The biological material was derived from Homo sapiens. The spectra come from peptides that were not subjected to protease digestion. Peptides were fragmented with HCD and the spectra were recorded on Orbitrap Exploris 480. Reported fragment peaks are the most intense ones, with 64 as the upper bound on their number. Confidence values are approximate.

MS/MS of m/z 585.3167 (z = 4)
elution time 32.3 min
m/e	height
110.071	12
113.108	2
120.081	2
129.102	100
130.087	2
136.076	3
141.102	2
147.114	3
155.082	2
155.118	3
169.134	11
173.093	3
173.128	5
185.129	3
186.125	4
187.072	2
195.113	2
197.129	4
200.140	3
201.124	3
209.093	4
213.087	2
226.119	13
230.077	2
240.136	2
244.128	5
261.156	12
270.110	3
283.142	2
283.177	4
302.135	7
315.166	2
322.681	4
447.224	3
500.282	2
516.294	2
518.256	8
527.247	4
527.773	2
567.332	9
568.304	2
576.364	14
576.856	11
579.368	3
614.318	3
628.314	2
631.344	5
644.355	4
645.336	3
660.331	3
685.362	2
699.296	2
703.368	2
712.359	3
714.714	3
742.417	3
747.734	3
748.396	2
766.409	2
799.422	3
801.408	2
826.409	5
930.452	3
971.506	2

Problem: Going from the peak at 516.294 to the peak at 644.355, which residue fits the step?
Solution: The match is glutamine (Q): gap 128.061, residue mass 128.059.

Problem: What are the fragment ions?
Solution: 302.135 y_3 | 244.128 y_7+++ | 801.408 y_8 | 930.452 y_9 | 799.422 y_15++ | 714.714 y_19+++ | 747.734 y_20+++ | 197.129 b_2 | 516.294 b_4 | 644.355 b_5 | 322.681 b_5++ | 527.773 b_9++ | 187.072 y_2-H2O | 712.359 y_7-H2O | 169.134 a_2 | 136.076 Y immonium

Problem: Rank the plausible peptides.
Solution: PVYRQPPESLKLEAGDKKPDA 99%